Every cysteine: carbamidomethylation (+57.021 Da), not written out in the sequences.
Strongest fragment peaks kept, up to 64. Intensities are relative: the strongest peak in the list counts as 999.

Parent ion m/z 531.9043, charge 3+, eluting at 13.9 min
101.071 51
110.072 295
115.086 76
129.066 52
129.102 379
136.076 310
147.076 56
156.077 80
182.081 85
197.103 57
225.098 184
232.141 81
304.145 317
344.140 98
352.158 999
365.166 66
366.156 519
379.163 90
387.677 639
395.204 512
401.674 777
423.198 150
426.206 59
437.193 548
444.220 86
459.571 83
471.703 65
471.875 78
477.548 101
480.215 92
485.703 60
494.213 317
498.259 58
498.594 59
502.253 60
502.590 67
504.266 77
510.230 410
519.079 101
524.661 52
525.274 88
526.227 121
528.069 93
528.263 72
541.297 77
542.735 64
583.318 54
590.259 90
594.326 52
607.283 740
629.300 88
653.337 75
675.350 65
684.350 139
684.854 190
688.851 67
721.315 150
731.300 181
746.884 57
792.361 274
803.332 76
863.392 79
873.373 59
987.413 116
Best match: YNRCHAANPN[Deamidated]GRY [99%]
Modifications: deamidation on N10; Theoretical neutral mass: 1592.6903 Da; Share of listed intensity explained: 55%; Backbone bonds with an ion: 8 of 12; Neutral mass: 1592.691 Da
Matched peaks:
| m/z | ion |
|---|---|
| 182.081 | y1 +Y |
| 395.204 | y3 +GR |
| 510.230 | y4 +N[Deamidated] |
| 607.283 | y5 +P |
| 304.145 | y5 2+ |
| 721.315 | y6 +N |
| 792.361 | y7 +A |
| 863.392 | y8 +A |
| 477.548 | y12 3+ |
| 731.300 | b5 |
| 366.156 | b5 2+ |
| 401.674 | b6 2+ +A |
| 873.373 | b7 +A |
| 437.193 | b7 2+ |
| 987.413 | b8 +N |
| 494.213 | b8 2+ |
| 542.735 | b9 2+ +P |
| 590.259 | y5-NH3 |
| 485.703 | b8-NH3 2+ |
| 526.227 | p-NH3 3+ |
| 426.206 | internal PN[Deamidated]GR |
| 110.072 | immonium H |
| 136.076 | immonium Y |

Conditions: Derived from Homo sapiens. Recorded for this sample: material: prefrontal cortex, sarkosyl-insoluble filament extract; clinical group: FTLD-TDP type C; extract: sarkosyl-insoluble, chymotrypsin digest; fraction: 2. The proteins were cleaved with chymotrypsin. How were the spectra acquired? On Q Exactive Plus, using HCD.